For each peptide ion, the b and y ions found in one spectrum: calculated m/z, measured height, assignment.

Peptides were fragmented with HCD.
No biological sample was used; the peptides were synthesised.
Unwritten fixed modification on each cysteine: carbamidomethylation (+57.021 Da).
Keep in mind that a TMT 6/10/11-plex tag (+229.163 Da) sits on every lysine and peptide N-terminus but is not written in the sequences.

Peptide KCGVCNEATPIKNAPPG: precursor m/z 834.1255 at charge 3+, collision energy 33
173.092 270 y(2)+
270.145 999 y(3)+
341.182 30 y(4)+
374.233 30 b(2)++
402.744 30 b(3)++
452.278 90 b(4)++
511.813 40 y(8)++
532.293 100 b(5)++
587.428 70 b(1)+
589.315 160 b(6)++
653.836 569 b(7)++
689.355 519 b(8)++
739.878 589 b(9)++
747.459 20 b(2)+
788.405 20 b(10)++
804.480 20 b(3)+
812.483 110 y(6)+
844.947 40 b(11)++
903.549 50 b(4)+
925.567 80 y(7)+
1022.620 260 y(8)+
1023.576 160 b(12)++
1080.597 300 b(13)++
1116.116 280 b(14)++
1123.667 50 y(9)+
1177.622 20 b(6)+
1194.704 40 y(10)+
1306.665 40 b(7)+
1377.702 40 b(8)+
1478.750 50 b(9)+

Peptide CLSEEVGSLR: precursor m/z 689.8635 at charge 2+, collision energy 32
175.119 599 y(1)+
390.201 320 b(1)+
503.285 340 b(2)+
531.325 380 y(5)+
590.317 230 b(3)+
660.367 280 y(6)+
719.360 250 b(4)+
848.402 999 b(5)+
876.442 370 y(8)+
947.471 420 b(6)+
989.526 579 y(9)+
1004.492 270 b(7)+
1091.524 400 b(8)+
1204.608 340 b(9)+

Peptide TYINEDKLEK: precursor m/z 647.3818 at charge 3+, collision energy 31
331.218 130 b(1)+
376.276 150 y(1)+
488.334 999 y(4)++
494.281 90 b(2)+
505.318 90 y(2)+
545.847 190 y(5)++
607.365 90 b(3)+
610.369 50 y(6)++
618.402 90 y(3)+
661.871 110 b(7)++
667.390 150 y(7)++
718.414 90 b(8)++
721.408 40 b(4)+
723.932 120 y(8)++
782.935 160 b(9)++
805.464 260 y(9)++
850.451 80 b(5)+
965.478 410 b(6)+
975.660 20 y(4)+

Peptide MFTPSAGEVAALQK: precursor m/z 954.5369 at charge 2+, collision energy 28
361.211 360 b(1)+
376.276 350 y(1)+
504.334 250 y(2)+
508.279 400 b(2)+
609.327 999 b(3)+
617.418 170 y(3)+
650.377 120 y(11)++
688.456 180 y(4)+
759.493 150 y(5)+
793.412 70 b(5)+
858.561 90 y(6)+
864.449 120 b(6)+
1044.625 160 y(8)+
1050.513 120 b(8)+
1115.662 60 y(9)+
1149.581 60 b(9)+
1220.618 70 b(10)+
1291.655 40 b(11)+
1299.747 370 y(11)+
1400.795 90 y(12)+
1404.740 30 b(12)+

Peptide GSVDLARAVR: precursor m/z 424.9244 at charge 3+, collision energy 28
175.119 70 y(1)+
343.227 999 y(6)++
345.224 40 y(3)+
374.224 20 b(2)+
464.774 30 b(7)++
473.292 30 b(3)+
500.293 30 b(8)++
549.827 70 b(9)++
588.319 330 b(4)+
701.403 20 b(5)+

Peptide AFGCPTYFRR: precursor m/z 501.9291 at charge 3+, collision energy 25
166.114 20 y(2)++
175.119 999 y(1)+
239.648 60 y(3)++
301.207 240 b(1)+
321.180 140 y(4)++
331.220 40 y(2)+
371.703 20 y(5)++
420.230 500 y(6)++
448.276 310 b(2)+
478.288 180 y(3)+
500.245 70 y(7)++
505.297 819 b(3)+